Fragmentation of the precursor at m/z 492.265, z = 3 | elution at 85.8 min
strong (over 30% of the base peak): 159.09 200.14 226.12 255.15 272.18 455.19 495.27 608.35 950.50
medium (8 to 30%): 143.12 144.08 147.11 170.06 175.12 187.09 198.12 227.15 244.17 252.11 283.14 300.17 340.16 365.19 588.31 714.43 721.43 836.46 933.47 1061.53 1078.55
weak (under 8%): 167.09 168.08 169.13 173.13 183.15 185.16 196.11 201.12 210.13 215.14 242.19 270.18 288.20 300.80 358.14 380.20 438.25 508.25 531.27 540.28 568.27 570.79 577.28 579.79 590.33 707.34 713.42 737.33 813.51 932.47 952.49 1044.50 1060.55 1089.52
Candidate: WLPQNDLLGH[Carbamidomethyl]PK (uncertain, 40%); else WLPQNDILGH[Carbamidomethyl]PK (uncertain, 40%); else WIPQNDLLGH[Carbamidomethyl]PK (outside chance, 10%)
I/L variants: identical fragment masses.
Fragment assignments (first sequence):
272.18 a_2
608.35 y_5
495.27 y_4
950.50 y_8
226.12 PQ internal
159.09 Imm-W
455.19 PQND internal
588.31 y_10^2
721.43 y_6
198.12 PQ-CO internal
1061.53 y_9-NH3
836.46 y_7
244.17 y_2
300.17 b_2
147.11 y_1
252.11 GH[Carbamidomethyl] internal
340.16 PQN internal
1078.55 y_9
365.19 LGH[Carbamidomethyl] internal
438.25 y_3
737.33 b_6-NH3
531.27 y_9-NH3^2
568.27 PQNDL internal
1060.55 y_9-H2O
508.25 b_4-NH3
579.79 y_10-NH3^2
358.14 QND internal

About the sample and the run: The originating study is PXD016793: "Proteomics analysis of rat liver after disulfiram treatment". The sample material stems from Rattus norvegicus. The sample: strain: Sprague-Dawley; material: liver; treatment: none (standard diet alone); dose: 0 mg/kg body weight; medium: standard diet; time: 12 weeks. The protease here was trypsin. Spectra were acquired by HCD fragmentation; the instrument was Q Exactive.